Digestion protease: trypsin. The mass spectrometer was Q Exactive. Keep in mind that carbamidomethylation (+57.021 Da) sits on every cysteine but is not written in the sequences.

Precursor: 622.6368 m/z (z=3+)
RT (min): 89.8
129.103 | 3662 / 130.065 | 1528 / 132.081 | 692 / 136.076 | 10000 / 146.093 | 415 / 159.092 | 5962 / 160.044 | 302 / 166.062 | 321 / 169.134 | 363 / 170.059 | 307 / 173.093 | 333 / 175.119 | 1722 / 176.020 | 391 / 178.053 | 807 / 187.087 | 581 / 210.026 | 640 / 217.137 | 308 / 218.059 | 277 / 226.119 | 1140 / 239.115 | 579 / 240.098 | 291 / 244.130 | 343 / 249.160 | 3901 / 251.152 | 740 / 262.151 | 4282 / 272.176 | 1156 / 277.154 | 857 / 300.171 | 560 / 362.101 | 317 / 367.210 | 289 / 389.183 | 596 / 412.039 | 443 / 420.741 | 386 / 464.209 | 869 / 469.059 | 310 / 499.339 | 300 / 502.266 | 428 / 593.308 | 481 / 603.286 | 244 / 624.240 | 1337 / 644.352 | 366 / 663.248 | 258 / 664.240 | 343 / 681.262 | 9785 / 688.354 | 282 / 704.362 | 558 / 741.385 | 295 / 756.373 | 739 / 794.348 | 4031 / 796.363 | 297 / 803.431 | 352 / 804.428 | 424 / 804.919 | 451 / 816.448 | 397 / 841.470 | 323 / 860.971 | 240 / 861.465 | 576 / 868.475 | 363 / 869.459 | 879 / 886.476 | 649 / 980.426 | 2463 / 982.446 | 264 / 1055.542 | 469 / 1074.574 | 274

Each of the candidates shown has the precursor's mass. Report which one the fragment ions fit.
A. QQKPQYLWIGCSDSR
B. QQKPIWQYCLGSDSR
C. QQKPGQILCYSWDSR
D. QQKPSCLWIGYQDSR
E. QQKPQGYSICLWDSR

A
b and y ion matches: 8 for A, 4 for B, 2 for C, 2 for D and 2 for E.

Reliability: 99%
Marked peaks:
ion	m/z
y(1) +R	175.119
y(2) +S	262.151
y(4) +SD	464.209
y(5) +C	624.240
y(6) +G	681.262
y(7) +I	794.348
y(8) +W	980.426
b(7)	886.476
y(6)-18	663.248
y(6)-17	664.240
b(2)-18	239.115
b(2)-17	240.098
b(3)-18	367.210
b(5)-17	593.308
b(6)-17	756.373
b(7)-18	868.475
b(7)-17	869.459
int. GC	218.059
int. PQ	226.119
int. YL-28	249.160
int. LW-28	272.176
int. YL	277.154
int. LW	300.171
int. PQY	389.183
int. PQYL	502.266
Imm-Y	136.076
Imm-W	159.092